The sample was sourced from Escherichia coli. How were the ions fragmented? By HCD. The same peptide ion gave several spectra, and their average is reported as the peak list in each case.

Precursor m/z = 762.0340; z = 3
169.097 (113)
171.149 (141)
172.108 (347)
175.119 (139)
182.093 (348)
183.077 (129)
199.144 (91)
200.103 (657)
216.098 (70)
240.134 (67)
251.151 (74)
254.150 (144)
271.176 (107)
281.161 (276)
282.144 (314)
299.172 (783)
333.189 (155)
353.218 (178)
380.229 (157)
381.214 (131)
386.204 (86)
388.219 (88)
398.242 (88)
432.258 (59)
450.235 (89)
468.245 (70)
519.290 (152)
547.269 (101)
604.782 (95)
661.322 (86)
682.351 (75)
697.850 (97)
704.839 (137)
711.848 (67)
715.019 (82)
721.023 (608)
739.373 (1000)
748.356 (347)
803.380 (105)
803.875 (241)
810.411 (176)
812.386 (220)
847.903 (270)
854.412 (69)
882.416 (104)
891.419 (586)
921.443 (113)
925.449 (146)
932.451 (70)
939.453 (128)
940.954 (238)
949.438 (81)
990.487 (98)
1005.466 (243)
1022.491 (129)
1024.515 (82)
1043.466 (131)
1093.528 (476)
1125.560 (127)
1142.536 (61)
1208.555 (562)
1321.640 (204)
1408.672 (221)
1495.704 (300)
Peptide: QAVVSAQSSLDAM[+57.0215]EAGYSVGTR [likely, 80%]; else QAVVSAQSSLD[+57.0215]AMEAGYSVGTR [unlikely, 20%]
Protein's organism: Escherichia coli
Peak assignments (first sequence): 171.149 = VV-28 internal | 172.108 = a2 | 175.119 = y1 | 182.093 = b2-18 | 183.077 = b2-17 | 199.144 = VV internal | 200.103 = b2 | 216.098 = QS internal | 271.176 = a3 | 281.161 = b3-18 | 282.144 = b3-17 | 299.172 = b3 | 333.189 = y3 | 380.229 = b4-18 | 381.214 = b4-17 | 386.204 = VSAQ internal | 398.242 = b4 | 432.258 = y4 | 468.245 = b5-17 | 519.290 = y5 | 682.351 = y6 | 739.373 = y7 | 810.411 = y8 | 921.443 = y9-18 | 939.453 = y9 | 1142.536 = precursor^2+